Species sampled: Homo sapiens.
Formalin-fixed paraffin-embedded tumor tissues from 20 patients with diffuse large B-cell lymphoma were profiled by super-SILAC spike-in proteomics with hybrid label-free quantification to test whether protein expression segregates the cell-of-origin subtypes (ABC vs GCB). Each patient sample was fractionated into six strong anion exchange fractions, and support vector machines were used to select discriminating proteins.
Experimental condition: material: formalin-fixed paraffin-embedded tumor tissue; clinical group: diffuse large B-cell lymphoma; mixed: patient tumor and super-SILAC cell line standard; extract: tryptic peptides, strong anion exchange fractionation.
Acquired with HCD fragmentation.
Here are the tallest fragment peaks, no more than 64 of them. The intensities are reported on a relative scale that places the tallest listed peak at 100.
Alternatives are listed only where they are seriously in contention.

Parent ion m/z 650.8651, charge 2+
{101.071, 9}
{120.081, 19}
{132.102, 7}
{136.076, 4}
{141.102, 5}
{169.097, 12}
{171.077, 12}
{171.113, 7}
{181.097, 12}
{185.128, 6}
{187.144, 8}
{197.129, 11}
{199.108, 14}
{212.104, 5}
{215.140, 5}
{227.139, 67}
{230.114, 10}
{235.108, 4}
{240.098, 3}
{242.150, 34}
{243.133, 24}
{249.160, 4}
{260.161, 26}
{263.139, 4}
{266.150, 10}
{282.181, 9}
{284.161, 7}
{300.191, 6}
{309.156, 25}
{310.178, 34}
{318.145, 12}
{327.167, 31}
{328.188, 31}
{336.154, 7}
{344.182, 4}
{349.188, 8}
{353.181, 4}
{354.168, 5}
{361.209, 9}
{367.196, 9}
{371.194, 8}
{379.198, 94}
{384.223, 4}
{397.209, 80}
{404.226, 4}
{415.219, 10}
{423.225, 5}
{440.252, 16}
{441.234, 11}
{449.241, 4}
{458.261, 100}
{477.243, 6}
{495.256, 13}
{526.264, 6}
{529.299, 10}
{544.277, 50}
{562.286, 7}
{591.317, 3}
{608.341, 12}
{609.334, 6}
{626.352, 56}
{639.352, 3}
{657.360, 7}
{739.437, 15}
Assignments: 132.102 y1 | 260.161 y2 | 361.209 y3 | 458.261 y4 | 529.299 y5 | 626.352 y6 | 739.437 y7 | 227.139 b2 | 328.188 b3 | 415.219 b4 | 562.286 b5 | 242.150 y2-H2O | 243.133 y2-NH3 | 344.182 y3-NH3 | 440.252 y4-H2O | 441.234 y4-NH3 | 608.341 y6-H2O | 310.178 b3-H2O | 397.209 b4-H2O | 544.277 b5-H2O | 657.360 b6-H2O | 300.191 a3 | 141.102 int. PA-CO | 169.097 int. PA | 171.113 int. PT-CO | 181.097 int. PT-H2O | 187.144 int. LT-CO | 197.129 int. LT-H2O | 199.108 int. PT | 212.104 int. TQ-H2O | 215.140 int. LT | 230.114 int. TQ | 235.108 int. SF | 266.150 int. PAP | 282.181 int. LPA | 309.156 int. PTQ-H2O | 318.145 int. TSF-H2O | 327.167 int. PTQ | 336.154 int. TSF | 367.196 int. PAPT | 449.241 int. LTSF | 495.256 int. PAPTQ | 101.071 imm(Q) | 120.081 imm(F)
Hits: {"[Acetyl]-ALTSFLPAPTQL": 0.99}
Modified residues: acetylation on the N-terminus; Chemical formula: C61H97N13O18; Intensity explained: 81%; Bond coverage: 10 of 11; Source protein: SNW domain-containing protein 1 (SNW1, Q13573); Residues: 2-13; Taxon: Homo sapiens; Precursor neutral mass: 1299.716 Da; Residues whose order the peaks leave open: A1-L2